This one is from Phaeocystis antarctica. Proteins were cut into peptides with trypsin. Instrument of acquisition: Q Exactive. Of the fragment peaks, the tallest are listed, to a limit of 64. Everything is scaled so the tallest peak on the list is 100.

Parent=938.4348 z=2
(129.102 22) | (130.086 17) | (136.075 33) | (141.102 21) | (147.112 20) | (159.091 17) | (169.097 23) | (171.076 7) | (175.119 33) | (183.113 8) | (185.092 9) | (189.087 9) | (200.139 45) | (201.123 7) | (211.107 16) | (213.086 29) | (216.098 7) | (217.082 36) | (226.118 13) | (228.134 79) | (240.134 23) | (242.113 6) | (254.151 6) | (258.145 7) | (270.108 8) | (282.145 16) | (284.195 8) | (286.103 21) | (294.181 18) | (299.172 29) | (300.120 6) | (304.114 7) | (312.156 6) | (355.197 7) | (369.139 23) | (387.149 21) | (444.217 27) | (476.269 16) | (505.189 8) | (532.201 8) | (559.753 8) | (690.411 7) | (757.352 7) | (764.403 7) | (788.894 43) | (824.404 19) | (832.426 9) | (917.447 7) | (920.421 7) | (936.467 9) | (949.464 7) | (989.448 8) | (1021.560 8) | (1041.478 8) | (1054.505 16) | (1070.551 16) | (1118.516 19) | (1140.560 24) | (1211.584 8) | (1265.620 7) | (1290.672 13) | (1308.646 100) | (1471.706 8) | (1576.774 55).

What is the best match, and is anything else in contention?
TDSTYPAGFMDTISIEK (99%)

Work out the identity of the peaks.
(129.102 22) y1-H2O | (130.086 17) y1-NH3 | (136.075 33) imm Y | (141.102 21) unassigned | (147.112 20) y1 | (159.091 17) unassigned | (169.097 23) unassigned | (171.076 7) unassigned | (175.119 33) unassigned | (183.113 8) unassigned | (185.092 9) unassigned | (189.087 9) a2 | (200.139 45) unassigned | (201.123 7) unassigned | (211.107 16) unassigned | (213.086 29) unassigned | (216.098 7) unassigned | (217.082 36) b2 | (226.118 13) int. PAG | (228.134 79) unassigned | (240.134 23) unassigned | (242.113 6) unassigned | (254.151 6) unassigned | (258.145 7) y2-H2O | (270.108 8) unassigned | (282.145 16) unassigned | (284.195 8) unassigned | (286.103 21) b3-H2O | (294.181 18) unassigned | (299.172 29) unassigned | (300.120 6) unassigned | (304.114 7) b3 | (312.156 6) unassigned | (355.197 7) unassigned | (369.139 23) unassigned | (387.149 21) b4-H2O | (444.217 27) unassigned | (476.269 16) y4 | (505.189 8) unassigned | (532.201 8) unassigned | (559.753 8) unassigned | (690.411 7) y6 | (757.352 7) unassigned | (764.403 7) unassigned | (788.894 43) unassigned | (824.404 19) unassigned | (832.426 9) unassigned | (917.447 7) unassigned | (920.421 7) unassigned | (936.467 9) y8 | (949.464 7) unassigned | (989.448 8) unassigned | (1021.560 8) unassigned | (1041.478 8) unassigned | (1054.505 16) unassigned | (1070.551 16) unassigned | (1118.516 19) unassigned | (1140.560 24) y10 | (1211.584 8) y11 | (1265.620 7) unassigned | (1290.672 13) unassigned | (1308.646 100) y12 | (1471.706 8) y13 | (1576.774 55) unassigned.

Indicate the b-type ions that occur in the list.
b2 and b3.